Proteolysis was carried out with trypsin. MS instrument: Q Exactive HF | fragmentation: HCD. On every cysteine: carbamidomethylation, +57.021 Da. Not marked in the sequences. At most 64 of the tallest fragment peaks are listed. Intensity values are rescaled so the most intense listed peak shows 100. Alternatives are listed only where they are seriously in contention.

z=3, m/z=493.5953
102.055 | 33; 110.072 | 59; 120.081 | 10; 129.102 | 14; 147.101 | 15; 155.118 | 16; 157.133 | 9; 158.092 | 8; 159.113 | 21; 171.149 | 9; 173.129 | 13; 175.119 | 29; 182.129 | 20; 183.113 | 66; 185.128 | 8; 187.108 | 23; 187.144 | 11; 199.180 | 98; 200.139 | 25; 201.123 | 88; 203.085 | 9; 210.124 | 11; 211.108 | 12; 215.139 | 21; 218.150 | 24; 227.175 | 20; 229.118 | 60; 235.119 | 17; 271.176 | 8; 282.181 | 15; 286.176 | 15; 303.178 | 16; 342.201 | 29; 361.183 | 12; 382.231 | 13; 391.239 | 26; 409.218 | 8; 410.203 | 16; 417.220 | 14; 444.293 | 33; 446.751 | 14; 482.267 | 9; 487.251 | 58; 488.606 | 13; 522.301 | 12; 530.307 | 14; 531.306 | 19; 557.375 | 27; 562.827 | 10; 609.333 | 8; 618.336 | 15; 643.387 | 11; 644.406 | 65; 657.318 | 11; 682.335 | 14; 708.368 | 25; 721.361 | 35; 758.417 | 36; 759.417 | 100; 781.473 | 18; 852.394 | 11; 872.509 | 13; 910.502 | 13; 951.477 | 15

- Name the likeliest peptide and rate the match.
  1. VELSVVMPHPGDAK, probability 0.99

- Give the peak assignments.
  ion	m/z
y2	218.150
y5	487.251
y7	721.361
y7 2+	361.183
y8	852.394
y9	951.477
b2	229.118
b3	342.201
b7	758.417
y1-H2O	129.102
y2-H2O	200.139
y5-H2O 2+	235.119
b2-H2O	211.108
a2	201.123
int. SVV	286.176
immonium E	102.055
immonium H	110.072
Likely also present: LIDLINAGR (2+, m/z 492.80): y1 175.119, b2 227.175, y3 303.178, y4 417.220, y5 530.307, y6 643.387